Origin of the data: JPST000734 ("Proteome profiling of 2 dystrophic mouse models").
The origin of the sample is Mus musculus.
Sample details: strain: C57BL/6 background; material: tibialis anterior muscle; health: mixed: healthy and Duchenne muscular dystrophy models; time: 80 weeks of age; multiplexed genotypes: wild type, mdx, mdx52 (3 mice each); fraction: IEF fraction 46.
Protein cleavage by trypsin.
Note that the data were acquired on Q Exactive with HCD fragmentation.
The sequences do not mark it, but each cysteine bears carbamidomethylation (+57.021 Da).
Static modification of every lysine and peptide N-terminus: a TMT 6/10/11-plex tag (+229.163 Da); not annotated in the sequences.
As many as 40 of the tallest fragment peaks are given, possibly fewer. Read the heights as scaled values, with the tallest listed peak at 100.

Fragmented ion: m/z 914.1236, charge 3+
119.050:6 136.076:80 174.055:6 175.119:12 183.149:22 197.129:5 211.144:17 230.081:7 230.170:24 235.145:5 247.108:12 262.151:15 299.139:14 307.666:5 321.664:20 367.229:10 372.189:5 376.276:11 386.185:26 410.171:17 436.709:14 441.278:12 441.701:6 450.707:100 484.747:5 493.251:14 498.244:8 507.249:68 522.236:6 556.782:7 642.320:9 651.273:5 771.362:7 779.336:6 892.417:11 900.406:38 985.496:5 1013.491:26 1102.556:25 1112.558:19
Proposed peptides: {"HGW[+31.9898]EELVYYTVPLIQEMESR": 0.90}
Modified residues: dioxidation on W3; Error: +2.6 ppm; Bonds covered: 13 of 19; Species: Mus musculus; Residues the ladder does not order: G2-W3, Y8-V11, P12-L13, M17-E18
Peak identities:
136.076  imm Y
175.119  y1+
183.149  internal PL-CO
197.129  internal VP
211.144  internal PL
230.170  intact tag
262.151  y2+
321.664  b3++
367.229  b1+
386.185  b4++
441.701  b5-H2O++
450.707  b5++
498.244  b6-H2O++
507.249  b6++
522.236  y4+
556.782  b7++
642.320  b3+
651.273  y5+
771.362  b4+
779.336  y6+
892.417  y7+
900.406  b5+
985.496  y16++
1013.491  b6+
1102.556  y9+
1112.558  b7+